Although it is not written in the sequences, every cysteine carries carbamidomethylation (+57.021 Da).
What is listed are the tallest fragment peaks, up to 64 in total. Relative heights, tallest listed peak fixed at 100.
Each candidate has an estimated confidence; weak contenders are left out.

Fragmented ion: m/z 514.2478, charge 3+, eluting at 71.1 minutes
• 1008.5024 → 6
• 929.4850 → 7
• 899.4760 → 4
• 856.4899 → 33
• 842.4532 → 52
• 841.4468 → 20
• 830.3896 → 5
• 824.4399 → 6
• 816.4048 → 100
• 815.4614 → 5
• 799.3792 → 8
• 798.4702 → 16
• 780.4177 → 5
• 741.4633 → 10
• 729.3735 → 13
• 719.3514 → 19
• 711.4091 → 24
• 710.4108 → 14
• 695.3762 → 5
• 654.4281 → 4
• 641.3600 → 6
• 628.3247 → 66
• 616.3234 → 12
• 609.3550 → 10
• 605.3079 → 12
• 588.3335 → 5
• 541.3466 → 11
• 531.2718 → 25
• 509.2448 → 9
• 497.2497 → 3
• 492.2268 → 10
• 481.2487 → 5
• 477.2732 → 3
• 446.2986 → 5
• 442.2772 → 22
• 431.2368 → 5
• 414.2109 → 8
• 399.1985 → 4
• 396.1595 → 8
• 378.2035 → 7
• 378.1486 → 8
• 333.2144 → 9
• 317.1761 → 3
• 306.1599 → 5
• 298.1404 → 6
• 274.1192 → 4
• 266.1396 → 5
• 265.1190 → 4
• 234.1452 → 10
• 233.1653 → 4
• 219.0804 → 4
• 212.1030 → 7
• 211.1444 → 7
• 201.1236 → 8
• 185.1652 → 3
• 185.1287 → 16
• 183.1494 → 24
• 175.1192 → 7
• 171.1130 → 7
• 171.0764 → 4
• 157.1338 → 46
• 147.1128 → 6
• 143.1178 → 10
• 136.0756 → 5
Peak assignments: 147.1128: y1, 233.1653: a2, 234.1452: y2
Rank 1: IFSWLATM(+15.99)HGM(+15.99)SK (confidence 60%)
Likely interfering peptide: AVDSLVPIGR (2+), giving 171.1130: b2, 175.1192: y1, 442.2772: y4, 541.3466: y5, 654.4281: y6, 741.4633: y7, 856.4899: y8

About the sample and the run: Peptides were produced with trypsin as the protease. Mass spectrometer: Orbitrap Fusion Lumos.